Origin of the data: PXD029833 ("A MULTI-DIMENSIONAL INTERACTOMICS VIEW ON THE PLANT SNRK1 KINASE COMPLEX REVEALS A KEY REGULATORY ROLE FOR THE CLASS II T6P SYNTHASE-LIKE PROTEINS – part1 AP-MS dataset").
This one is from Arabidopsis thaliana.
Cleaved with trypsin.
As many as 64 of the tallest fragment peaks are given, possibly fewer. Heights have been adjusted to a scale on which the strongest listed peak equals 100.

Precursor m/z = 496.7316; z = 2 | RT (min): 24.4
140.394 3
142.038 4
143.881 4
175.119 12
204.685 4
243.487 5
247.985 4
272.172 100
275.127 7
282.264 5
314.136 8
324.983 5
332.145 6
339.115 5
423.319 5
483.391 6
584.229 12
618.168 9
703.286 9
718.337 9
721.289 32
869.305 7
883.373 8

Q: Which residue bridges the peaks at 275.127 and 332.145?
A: The match is glycine (G): gap 57.018, residue mass 57.021.

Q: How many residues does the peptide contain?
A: Its length is 8 residues.

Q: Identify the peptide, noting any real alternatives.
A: HHGHHDPR [95%]

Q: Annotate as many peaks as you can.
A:
175.119: y1
272.172: y2
275.127: b2
314.136: b3-H2O
332.145: b3
703.286: b6-H2O
718.337: y6
721.289: b6

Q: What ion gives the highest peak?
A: What appears at m/z 272.172 is y2, namely the last 2 residues (PR), charge 1+.

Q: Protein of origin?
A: Protein kinase domain-containing protein (At5g57610, A0A178UE09), residues 243 to 250 (shared; other genes: 1).